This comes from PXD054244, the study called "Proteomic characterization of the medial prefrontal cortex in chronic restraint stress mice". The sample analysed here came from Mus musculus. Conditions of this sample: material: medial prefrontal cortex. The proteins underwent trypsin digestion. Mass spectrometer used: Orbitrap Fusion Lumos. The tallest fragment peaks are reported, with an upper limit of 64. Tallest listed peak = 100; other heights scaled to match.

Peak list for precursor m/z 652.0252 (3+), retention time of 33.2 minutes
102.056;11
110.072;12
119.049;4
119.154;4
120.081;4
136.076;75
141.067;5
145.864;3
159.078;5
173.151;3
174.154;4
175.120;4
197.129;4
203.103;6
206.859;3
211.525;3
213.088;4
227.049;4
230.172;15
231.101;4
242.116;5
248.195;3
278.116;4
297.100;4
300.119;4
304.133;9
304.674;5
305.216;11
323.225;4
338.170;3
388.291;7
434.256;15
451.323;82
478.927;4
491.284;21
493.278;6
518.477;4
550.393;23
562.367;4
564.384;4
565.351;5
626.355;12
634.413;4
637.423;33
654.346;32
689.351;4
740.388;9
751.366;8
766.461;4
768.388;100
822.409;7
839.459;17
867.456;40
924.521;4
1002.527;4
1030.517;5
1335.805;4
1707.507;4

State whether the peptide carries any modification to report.
Yes. To report: a TMTpro tag on the N-terminus and a TMTpro tag on K12.

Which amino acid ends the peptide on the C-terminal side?
That is lysine (K).

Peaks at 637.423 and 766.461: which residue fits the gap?
A residue mass of 129.043, that of glutamate (E), matches the observed gap of 129.038.

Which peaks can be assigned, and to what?
451.32,y1 +K[+304.2071]
550.39,y2 +V
637.42,y3 +S
766.46,y4 +E
924.52,y6 +GT
434.26,b1 +[+304.2071]-E
491.28,b2 +G
654.35,b3 +Y
768.39,b4 +N
867.46,b5 +V
1030.52,b6 +Y
751.37,b4-NH3
626.36,a3
740.39,a4
839.46,a5
1002.53,a6
141.07,internal GT-H2O
159.08,internal GT
203.10,internal TE-CO
213.09,internal TE-H2O
231.10,internal TE
278.12,internal YN
102.06,immonium E
136.08,immonium Y
305.22,tag ion

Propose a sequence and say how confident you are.
[+304.2071]-EGYNVYGTESVK[+304.2071] (good)

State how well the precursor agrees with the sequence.
Calculation gives m/z 652.0186, hence an error of +10.1 ppm.

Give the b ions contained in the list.
b1, b2, b3, b4, b5 and b6.

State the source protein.
Glutamate receptor 3 (Gria3, Q9Z2W9), residues 876 to 887.

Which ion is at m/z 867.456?
m/z 867.456 is identified as b5, representing the first 5 residues (EGYNV), charge 1+.